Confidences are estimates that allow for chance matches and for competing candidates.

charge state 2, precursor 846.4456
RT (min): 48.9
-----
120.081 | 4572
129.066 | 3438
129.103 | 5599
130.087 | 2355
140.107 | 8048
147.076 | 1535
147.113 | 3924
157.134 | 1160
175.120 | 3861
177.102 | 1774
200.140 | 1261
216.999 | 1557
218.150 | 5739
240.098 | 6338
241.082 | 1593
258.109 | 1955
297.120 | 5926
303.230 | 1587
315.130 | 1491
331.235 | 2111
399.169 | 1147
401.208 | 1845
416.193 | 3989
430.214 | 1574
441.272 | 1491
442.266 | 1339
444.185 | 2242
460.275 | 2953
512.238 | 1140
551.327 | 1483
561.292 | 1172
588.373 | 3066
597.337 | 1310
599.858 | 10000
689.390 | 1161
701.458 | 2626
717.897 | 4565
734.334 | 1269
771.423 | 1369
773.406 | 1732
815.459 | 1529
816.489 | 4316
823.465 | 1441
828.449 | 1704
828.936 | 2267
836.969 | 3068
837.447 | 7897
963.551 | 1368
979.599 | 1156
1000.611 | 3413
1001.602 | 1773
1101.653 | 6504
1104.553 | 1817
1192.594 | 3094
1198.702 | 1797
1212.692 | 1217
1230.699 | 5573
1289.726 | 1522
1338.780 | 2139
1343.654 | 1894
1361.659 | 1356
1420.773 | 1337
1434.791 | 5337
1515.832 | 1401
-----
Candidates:
1. EQGFETK[Propionyl]DIKEIAK	90%
Molecular formula: C75H122N18O26
Calculated mass: 1690.8778 Da
Mass error: -0.7 ppm
Bond coverage: 12 of 13
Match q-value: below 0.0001
From protein: Adenosine kinase (ADK, P55263)
Ions assigned:
147.11	y1
218.15	y2
331.24	y3
460.28	y4
588.37	y5
701.46	y6
816.49	y7
1000.61	y8
1101.65	y9
551.33	y9²⁺
1230.70	y10
689.39	y11²⁺
1434.79	y12
717.90	y12²⁺
258.11	b2
315.13	b3
1361.66	b11
129.10	y1-H2O
130.09	y1-NH3
200.14	y2-H2O
442.27	y4-H2O
1212.69	y10-H2O
240.10	b2-H2O
241.08	b2-NH3
297.12	b3-H2O
444.19	b4-H2O
1343.65	b11-H2O
837.45	precursor-H2O²⁺
120.08	F immonium

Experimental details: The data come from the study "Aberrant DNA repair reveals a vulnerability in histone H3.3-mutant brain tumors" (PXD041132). Species sampled: Homo sapiens. The study asks how pediatric glioma histone H3.3 mutations (K27M, G34R, G34V) affect histone modifications alongside aberrant DNA repair. U2OS cells expressing SNAP-tagged wild-type or mutant H3.3 were extracted, and histone bands were profiled for post-translational modifications by label-free LC-MS/MS, with solvent blanks included. Sample conditions: strain: U2OS; material: cells (histone gel bands from total extract). Digestion enzyme: trypsin. Recorded with HCD fragmentation (instrument: Q Exactive HF).